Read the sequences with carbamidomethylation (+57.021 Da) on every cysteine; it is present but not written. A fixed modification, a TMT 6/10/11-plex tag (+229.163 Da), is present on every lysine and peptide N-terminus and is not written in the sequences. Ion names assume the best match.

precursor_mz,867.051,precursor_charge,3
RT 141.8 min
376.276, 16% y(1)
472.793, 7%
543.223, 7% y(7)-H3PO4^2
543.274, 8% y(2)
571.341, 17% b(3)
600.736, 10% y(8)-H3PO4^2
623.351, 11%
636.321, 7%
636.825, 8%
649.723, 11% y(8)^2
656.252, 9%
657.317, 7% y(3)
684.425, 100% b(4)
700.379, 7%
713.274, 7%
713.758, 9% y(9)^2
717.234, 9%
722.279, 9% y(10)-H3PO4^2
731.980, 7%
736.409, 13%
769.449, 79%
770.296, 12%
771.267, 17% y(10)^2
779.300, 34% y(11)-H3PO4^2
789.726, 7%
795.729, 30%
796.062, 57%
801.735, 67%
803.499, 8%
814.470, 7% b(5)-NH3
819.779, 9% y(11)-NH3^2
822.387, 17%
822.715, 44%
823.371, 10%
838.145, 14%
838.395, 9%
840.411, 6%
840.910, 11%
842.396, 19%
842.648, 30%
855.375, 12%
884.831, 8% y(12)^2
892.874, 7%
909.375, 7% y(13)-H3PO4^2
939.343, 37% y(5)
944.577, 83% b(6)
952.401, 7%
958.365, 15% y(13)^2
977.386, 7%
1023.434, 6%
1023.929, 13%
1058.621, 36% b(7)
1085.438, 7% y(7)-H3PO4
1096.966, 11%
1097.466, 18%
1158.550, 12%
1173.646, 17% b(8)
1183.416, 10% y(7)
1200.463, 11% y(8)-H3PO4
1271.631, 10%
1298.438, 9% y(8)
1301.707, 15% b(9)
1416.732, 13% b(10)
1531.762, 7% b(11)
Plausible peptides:
- NLNIFINDQDDES[Phospho]DNS[Phospho]K (prob. 99%)
Mods: phosphorylation on S13 and phosphorylation on S16
Formula: C97[13C]8H167N25[15N]2O45P2
Protein: Pre-mRNA-processing ATP-dependent RNA helicase PRP5, putative (PF3D7_0508700, Q8I416)
Residues: 402-418
Taxon: Plasmodium falciparum

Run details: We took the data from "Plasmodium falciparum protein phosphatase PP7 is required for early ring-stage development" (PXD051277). The sample is from Plasmodium falciparum 3D7. Experimental condition: strain: 3D7 DiCre PP7-HA:loxP; material: schizonts (saponin-lysed parasite pellet); medium: RPMI 1640 with Albumax II in human erythrocytes; extract: SMOAC phosphopeptide enrichment, basic reversed-phase fractionation; tmt channels: vehicle (DMSO) vs rapamycin-induced PP7 disruption, 5 each; fraction: fraction 4. Protease: trypsin. Measured on Orbitrap Eclipse (CID).